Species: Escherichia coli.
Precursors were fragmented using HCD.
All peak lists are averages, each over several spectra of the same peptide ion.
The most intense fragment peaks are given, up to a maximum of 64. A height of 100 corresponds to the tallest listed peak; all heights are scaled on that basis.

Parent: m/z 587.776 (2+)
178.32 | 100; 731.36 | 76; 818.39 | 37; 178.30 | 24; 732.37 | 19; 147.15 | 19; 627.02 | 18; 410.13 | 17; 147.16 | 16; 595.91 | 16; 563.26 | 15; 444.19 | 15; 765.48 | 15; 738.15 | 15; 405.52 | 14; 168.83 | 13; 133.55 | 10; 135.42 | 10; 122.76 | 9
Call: GNNASPAGSGNTK (probable)
Mods: none
Formula: C45H75N17O20
Calculated mass: 1173.5374 Da
Source protein: Tol-Pal system protein TolA (tolA, P19934)
Species: Escherichia coli
Order not shown by the fragments: G1-A4, P6-A7, G8-K13
Ions assigned:
563.26  y6+
731.36  y8+ +PA
818.39  y9+ +S
444.19  b5+
732.37  y8+ 13C